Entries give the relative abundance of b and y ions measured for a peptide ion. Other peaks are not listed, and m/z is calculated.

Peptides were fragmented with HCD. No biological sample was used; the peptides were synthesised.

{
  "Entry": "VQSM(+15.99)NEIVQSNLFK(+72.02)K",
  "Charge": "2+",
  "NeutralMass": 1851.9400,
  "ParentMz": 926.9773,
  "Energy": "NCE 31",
  "mz_values": [347.229, 147.113, 936.515, 228.134, 1035.583, 917.440, 808.456, 315.166, 494.297, 721.424, 1148.667, 1277.710, 1391.753, 462.202, 1132.530, 705.287, 1538.788, 607.381, 1246.573, 576.245, 818.371, 813.414],
  "intensity_values": [100, 94, 81, 69, 58, 48, 30, 28, 24, 23, 23, 20, 18, 14, 12, 10, 10, 10, 8, 6, 5, 4],
  "label": ["y2+", "y1+", "y7+", "b2+", "y8+", "b8+", "y6+", "b3+", "y3+", "y5+", "y9+", "y10+", "y11+", "b4+", "b10+", "b6+", "y12+", "y4+", "b11+", "b5+", "b7+", "y13++"]
}

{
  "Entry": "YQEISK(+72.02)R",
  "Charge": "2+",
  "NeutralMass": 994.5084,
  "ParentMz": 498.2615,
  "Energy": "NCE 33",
  "mz_values": [704.394, 575.351, 462.267, 292.129, 832.452, 175.119, 421.172, 375.235, 288.179, 416.730, 534.256],
  "intensity_values": [100, 33, 29, 21, 14, 11, 6, 4, 2, 1, 1],
  "label": ["y5+", "y4+", "y3+", "b2+", "y6+", "y1+", "b3+", "y2+", "y4++", "y6++", "b4+"]
}

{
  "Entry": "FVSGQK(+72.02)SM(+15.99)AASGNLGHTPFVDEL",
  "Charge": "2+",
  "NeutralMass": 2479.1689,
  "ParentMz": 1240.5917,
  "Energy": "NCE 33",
  "mz_values": [719.361, 719.372, 1385.670, 1014.489, 247.144, 820.409, 1456.707, 1527.744, 957.468, 519.256, 1241.616, 621.312, 1298.638, 1024.477, 334.176],
  "intensity_values": [100, 100, 36, 36, 26, 26, 25, 25, 19, 18, 17, 14, 13, 12, 11],
  "label": ["y6+", "b6+", "y13+", "y9+", "b2+", "y7+", "y14+", "y15+", "y8+", "b5+", "y11+", "y11++", "y12+", "b9+", "b3+"]
}